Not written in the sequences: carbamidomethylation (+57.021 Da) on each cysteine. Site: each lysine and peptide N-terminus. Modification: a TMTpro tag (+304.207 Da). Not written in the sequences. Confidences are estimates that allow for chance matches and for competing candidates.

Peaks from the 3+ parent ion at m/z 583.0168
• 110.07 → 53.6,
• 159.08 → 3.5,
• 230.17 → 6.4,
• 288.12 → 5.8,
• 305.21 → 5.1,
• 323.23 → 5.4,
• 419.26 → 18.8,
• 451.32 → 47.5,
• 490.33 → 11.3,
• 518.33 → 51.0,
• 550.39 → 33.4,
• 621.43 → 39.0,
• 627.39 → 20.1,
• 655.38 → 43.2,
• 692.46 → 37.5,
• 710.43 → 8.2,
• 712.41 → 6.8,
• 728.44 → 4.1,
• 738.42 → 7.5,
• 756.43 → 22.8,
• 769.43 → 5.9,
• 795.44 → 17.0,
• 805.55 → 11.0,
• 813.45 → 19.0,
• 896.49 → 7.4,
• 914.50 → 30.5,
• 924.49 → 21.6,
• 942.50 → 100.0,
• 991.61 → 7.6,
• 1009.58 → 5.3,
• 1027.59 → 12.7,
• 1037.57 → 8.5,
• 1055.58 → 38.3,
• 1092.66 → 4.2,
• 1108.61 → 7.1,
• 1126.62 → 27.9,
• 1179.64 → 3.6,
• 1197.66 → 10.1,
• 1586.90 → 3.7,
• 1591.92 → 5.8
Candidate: NVHTGELAAVK (near certain)
Modifications: only the fixed ones
Chemical formula: C65[13C]14H133N17[15N]4O22
Precursor error: +0.0 ppm
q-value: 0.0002
Taxon: Rattus norvegicus
Order taken from the database: none
Assignments: 110.07 is H immonium | 159.08 is internal-TG | 288.12 is internal-TGE | 305.21 is cleaved tag | 419.26 is b1 | 451.32 is y1 | 490.33 is a2 | 518.33 is b2 | 550.39 is y2 | 621.43 is y3 | 627.39 is a3 | 655.38 is b3 | 692.46 is y4 | 728.44 is a4 | 738.42 is b4-18 | 756.43 is b4 | 795.44 is b5-18 | 805.55 is y5 | 813.45 is b5 | 914.50 is a6 | 924.49 is b6-18 | 942.50 is b6 | 991.61 is y7 | 1027.59 is a7 | 1037.57 is b7-18 | 1055.58 is b7 | 1092.66 is y8 | 1108.61 is b8-18 | 1126.62 is b8 | 1179.64 is b9-18 | 1197.66 is b9

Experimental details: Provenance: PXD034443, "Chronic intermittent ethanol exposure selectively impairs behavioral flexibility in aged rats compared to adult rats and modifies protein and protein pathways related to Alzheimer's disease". This one is from Rattus norvegicus. The sample: material: hippocampus; time: young adult (8 weeks old at start); tmt mix: ethanol gavage and water gavage rats; fraction: 3. The sample was digested using trypsin. Spectra were acquired on Q Exactive HF.